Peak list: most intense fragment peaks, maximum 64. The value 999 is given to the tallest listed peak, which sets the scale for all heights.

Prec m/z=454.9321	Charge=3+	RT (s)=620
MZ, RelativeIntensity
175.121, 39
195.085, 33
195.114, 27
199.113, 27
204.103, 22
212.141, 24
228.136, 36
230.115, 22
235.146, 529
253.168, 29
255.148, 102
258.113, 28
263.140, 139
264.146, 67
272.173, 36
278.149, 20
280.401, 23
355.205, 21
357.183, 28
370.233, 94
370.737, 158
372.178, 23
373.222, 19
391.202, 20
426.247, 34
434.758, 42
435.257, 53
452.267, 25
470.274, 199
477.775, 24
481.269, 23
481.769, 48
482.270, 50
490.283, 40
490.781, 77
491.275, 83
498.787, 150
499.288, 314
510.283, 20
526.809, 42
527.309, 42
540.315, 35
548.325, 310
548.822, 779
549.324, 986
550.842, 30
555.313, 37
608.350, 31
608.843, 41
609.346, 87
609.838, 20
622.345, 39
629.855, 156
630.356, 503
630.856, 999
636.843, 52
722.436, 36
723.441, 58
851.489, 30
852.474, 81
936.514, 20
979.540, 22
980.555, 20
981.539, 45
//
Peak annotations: y6 at 630.356, y2-NH3 at 255.148, y9^2 iso1 at 482.270, y9^2 at 481.769, y1 at 175.121, y2 at 272.173, y3-H2O at 355.205, y3 at 373.222
Best hit: ISSIGKFISGTPR [long shot]
Measured neutral mass: 1361.774 Da

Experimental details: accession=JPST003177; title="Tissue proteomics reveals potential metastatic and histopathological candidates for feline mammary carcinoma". Digested with trypsin.